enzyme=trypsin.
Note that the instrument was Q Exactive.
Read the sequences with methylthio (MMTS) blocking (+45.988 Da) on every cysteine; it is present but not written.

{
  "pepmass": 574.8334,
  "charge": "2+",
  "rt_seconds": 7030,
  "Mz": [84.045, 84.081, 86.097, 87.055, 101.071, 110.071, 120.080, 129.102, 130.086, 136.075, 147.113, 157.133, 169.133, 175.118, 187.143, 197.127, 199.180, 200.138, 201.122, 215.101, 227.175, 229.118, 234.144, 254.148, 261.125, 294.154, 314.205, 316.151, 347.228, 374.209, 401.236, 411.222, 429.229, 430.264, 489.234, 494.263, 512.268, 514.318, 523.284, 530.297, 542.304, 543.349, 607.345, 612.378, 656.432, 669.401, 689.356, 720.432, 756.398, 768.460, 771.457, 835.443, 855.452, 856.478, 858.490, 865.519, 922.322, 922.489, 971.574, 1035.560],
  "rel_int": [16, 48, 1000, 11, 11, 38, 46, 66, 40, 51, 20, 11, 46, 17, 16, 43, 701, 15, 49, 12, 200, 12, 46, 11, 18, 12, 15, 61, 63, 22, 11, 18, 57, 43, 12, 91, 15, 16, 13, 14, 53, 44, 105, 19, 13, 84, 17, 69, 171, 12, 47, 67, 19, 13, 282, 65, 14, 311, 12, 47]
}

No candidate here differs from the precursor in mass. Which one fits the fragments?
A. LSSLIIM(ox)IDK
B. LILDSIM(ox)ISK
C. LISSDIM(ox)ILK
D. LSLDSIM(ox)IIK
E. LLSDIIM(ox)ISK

E fits best.

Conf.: secure
Interpreted peaks: 147.113 -> y1; 234.144 -> y2; 347.228 -> y3; 494.263 -> y4; 607.345 -> y5; 720.432 -> y6; 835.443 -> y7; 922.489 -> y8; 1035.560 -> y9; 227.175 -> b2; 314.205 -> b3; 429.229 -> b4; 129.102 -> y1-H2O; 130.086 -> y1-NH3; 430.264 -> y4-CH4SO; 543.349 -> y5-CH4SO; 656.432 -> y6-CH4SO; 771.457 -> y7-CH4SO; 858.490 -> y8-CH4SO; 971.574 -> y9-CH4SO; 411.222 -> b4-H2O; 199.180 -> a2; 401.236 -> a4; 201.122 -> internal LS; 229.118 -> internal DI; 261.125 -> internal IM(ox); 316.151 -> internal LSD; 374.209 -> internal IIM(ox); 489.234 -> internal DIIM(ox); 84.081 -> imm(K-NH3); 86.097 -> imm(L/I)